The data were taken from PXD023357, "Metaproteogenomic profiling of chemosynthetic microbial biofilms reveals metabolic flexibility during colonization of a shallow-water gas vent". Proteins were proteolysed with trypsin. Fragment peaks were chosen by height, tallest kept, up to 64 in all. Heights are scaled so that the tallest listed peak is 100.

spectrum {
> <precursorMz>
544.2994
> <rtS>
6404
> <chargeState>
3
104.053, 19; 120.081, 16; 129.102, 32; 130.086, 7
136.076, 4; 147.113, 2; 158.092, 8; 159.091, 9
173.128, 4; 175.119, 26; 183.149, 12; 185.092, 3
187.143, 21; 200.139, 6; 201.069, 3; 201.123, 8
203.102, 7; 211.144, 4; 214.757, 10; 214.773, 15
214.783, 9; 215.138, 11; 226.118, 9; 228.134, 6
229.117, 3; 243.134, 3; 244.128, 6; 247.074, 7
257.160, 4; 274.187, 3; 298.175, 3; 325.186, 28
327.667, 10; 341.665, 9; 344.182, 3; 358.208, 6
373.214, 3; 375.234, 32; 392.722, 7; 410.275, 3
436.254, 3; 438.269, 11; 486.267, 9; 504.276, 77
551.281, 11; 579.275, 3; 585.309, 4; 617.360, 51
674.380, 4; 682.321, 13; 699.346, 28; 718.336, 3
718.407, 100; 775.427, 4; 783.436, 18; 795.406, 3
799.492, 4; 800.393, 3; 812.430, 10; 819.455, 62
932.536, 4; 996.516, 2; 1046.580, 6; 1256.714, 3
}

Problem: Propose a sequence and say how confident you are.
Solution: MDKPLNITTIETVR
Assignment confidence: almost certain, 99%
Could also be: none

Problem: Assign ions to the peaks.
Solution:
175.119 y1+
274.187 y2+
375.234 y3+
504.276 y4+
617.360 y5+
718.407 y6+
819.455 y7+
932.536 y8+
1046.580 y9+
1256.714 y11+
247.074 b2+
585.309 b5+
699.346 b6+
812.430 b7+
158.092 y1-NH3+
257.160 y2-NH3+
358.208 y3-NH3+
486.267 y4-H2O+
244.128 y4-NH3++
682.321 b6-NH3+
341.665 b6-NH3++
795.406 b7-NH3+
996.516 b9-H2O+
173.128 TV-CO internal
183.149 PL-CO internal
185.092 TT-H2O internal
187.143 IT-CO internal
200.139 LN-CO internal
201.123 TV internal
203.102 TT internal
211.144 PL internal
215.138 IT internal
228.134 LN internal
243.134 IE internal
325.186 PLN internal
344.182 TIE internal
438.269 PLNI internal
104.053 Imm-M

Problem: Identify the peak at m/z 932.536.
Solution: m/z 932.536 = y8+; the last 8 residues (ITTIETVR), charge 1+.

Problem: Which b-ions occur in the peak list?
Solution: b2, b5, b6 and b7.

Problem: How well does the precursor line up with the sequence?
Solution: The deviation from the calculated m/z of 544.2993 is +0.2 ppm.